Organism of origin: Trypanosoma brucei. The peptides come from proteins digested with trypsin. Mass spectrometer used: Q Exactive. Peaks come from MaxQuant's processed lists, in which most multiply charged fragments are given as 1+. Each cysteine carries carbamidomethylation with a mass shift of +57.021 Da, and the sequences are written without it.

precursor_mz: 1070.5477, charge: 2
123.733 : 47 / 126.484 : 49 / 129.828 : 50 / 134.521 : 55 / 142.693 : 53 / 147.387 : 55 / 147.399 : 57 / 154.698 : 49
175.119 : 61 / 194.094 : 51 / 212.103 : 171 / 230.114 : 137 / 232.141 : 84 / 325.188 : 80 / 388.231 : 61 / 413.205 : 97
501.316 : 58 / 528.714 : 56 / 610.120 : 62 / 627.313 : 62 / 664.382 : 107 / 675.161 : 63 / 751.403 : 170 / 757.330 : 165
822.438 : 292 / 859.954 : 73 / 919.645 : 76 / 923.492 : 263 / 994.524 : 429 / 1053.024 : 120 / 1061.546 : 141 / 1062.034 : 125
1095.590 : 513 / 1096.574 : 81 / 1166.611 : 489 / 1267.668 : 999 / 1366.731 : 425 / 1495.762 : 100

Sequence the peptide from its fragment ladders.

The precursor at m/z 1070.5477, charge 2+, has a neutral mass of 2139.081 Da.

y ladder (C-terminus first), start = water + proton (19.018):
y1 175.119: +156.101 = R
y2 232.141: +57.022 = G
y(n) 388.231: +156.090 = a gap that could be R, or G + V
y(n) 501.316: +113.085 = L/I
y(n) 664.382: +163.066 = Y
y(n) 751.403: +87.021 = S
y(n) 822.438: +71.035 = A
y(n) 923.492: +101.054 = T
y(n) 994.524: +71.032 = A
y(n) 1095.590: +101.066 = T
y(n) 1166.611: +71.021 = A
y(n) 1267.668: +101.057 = T
y(n) 1366.731: +99.063 = V
y(n) 1495.762: +129.031 = E
Step from the final y ion to the whole peptide (MH+): 644.33 = an unread stretch

Sequence with mass gaps: [644.33 Da]EVTATATASYL[156.090 Da]GR. Leu and Ile weigh the same, so both are written L.

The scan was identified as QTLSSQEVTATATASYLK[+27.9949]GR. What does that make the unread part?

644.33: QTLSSQ, 644.313 by calculation
156.090: K[+27.9949], 156.090 by calculation
Calculated mass 2139.081 Da; observed 2139.081 Da.

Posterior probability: 0.90
Matched peaks: y12 = 1267.668, y10 = 1095.590, y11 = 1166.611, y9 = 994.524, y13 = 1366.731, y7 = 822.438, y8 = 923.492, b2-H2O = 212.103, y6 = 751.403, b7-NH3 = 757.330, p-H2O^2 = 1061.546, b2 = 230.114, p-NH3^2 = 1062.034, y5 = 664.382, y14 = 1495.762, b4-NH3 = 413.205, y2 = 232.141, b3-H2O = 325.188, b6-H2O = 627.313, y1 = 175.119, y3 = 388.231, y4 = 501.316